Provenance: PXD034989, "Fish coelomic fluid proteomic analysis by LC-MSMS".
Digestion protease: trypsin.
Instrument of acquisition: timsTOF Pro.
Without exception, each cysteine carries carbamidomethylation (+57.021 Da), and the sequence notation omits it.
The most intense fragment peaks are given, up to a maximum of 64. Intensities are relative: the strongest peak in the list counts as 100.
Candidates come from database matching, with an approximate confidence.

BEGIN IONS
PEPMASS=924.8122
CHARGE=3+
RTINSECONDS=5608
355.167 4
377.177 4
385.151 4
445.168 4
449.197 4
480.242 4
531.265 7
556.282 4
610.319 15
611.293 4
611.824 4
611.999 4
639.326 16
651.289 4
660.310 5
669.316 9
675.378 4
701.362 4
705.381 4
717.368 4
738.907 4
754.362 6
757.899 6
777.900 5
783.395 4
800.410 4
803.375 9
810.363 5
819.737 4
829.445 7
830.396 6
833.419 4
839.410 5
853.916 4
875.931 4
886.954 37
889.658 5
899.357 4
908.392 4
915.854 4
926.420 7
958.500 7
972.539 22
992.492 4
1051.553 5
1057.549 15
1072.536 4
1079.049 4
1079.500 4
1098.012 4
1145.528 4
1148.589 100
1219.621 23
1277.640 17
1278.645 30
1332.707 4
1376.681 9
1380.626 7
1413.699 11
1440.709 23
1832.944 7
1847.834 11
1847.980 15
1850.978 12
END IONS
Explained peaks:
m/z 1051.553: y10
m/z 1148.589: y11
m/z 1219.621: y12
m/z 610.319: y12(2+)
m/z 1332.707: y13
m/z 829.445: b7
m/z 958.500: b8
m/z 1057.549: b9
m/z 1277.640: b11
m/z 1440.709: b12
ID: LLTLCEVEVYGYLAPTGENVALYGK (strong)
Formula: C127H198N28O39S
Intensity explained: 37%
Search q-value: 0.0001
Measured neutral mass: 2771.415 Da
Order not fixed by the main ion series: L1-V7, Y10-G11, T16-K25